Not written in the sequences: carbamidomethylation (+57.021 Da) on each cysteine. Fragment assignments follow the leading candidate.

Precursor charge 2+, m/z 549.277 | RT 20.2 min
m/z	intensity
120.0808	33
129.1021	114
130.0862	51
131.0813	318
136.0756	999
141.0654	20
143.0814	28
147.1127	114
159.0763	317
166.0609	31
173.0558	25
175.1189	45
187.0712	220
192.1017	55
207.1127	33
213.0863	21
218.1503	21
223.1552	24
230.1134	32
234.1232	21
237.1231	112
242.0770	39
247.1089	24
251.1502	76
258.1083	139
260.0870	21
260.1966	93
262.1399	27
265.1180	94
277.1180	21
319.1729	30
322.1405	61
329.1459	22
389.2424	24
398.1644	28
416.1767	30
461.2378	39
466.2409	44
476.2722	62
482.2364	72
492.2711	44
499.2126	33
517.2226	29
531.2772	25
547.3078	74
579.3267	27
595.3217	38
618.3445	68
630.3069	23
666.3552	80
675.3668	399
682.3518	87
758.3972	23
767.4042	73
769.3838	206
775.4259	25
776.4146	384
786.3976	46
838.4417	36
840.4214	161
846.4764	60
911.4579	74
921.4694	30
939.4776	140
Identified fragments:
129.1021: y1-H2O
130.0862: y1-NH3
131.0813: a2
136.0756: immonium Y
141.0654: b2-H2O
143.0814: AA internal
147.1127: y1
159.0763: b2
230.1134: TGA internal
237.1231: YT-CO internal
247.1089: YT-H2O internal
260.1966: y2
265.1180: YT internal
322.1405: b3
389.2424: y3
461.2378: y9-H2O++
476.2722: y4
547.3078: y5
618.3445: y6
675.3668: y7
758.3972: y8-H2O
776.4146: y8
921.4694: y9-H2O
939.4776: y9
Assignment: SAYTGAASEIK 99%
Modified residues: none; Share of listed intensity explained: 63%; Backbone bonds with an ion: 9 of 10; Observed mass: 1096.539 Da; Order taken from the database: S1-A2

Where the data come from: Proteolysis: trypsin. Instrument used: Q Exactive HF. Fragmentation used: HCD.